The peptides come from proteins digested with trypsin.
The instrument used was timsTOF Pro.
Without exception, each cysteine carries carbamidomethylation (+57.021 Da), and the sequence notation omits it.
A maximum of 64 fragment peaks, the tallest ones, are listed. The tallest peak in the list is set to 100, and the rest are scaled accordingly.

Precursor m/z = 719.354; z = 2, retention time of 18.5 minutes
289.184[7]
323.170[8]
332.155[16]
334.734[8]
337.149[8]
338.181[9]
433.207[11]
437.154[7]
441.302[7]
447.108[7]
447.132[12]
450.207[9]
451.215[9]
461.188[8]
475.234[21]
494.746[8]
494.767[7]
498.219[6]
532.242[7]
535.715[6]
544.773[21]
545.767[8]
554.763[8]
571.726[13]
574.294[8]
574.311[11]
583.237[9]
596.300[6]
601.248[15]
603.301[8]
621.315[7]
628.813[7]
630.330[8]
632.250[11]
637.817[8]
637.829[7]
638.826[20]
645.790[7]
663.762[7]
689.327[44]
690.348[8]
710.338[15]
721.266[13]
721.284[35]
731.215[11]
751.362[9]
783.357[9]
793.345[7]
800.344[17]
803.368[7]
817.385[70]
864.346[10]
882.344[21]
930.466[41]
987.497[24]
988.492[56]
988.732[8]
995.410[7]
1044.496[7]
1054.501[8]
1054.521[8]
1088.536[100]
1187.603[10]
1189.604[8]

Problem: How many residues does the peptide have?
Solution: 12 residues long.

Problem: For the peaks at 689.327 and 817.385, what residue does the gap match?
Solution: Difference 128.058, in line with glutamine (Q) (residue mass 128.059).

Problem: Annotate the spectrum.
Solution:
  332.155 b3-H2O+
  338.181 y2+
  433.207 b4-H2O+
  451.215 b4+
  475.234 y3+
  544.773 y9++
  574.311 y4+
  603.301 b6-H2O+
  621.315 b6+
  628.813 y11-H2O++
  637.829 y11++
  689.327 y5+
  710.338 p-H2O++
  800.344 y6-NH3+
  817.385 y6+
  930.466 y7+
  987.497 y8+
  1088.536 y9+
  1187.603 y10+

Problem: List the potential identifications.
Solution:
* YSVTGLQDVHYR [0.99]

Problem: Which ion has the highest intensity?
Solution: m/z 1088.536 is due to y9+, that is, the last 9 residues (TGLQDVHYR), charge 1+.

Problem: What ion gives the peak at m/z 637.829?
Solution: What appears at m/z 637.829 is y11++, namely the last 11 residues (SVTGLQDVHYR), charge 2+.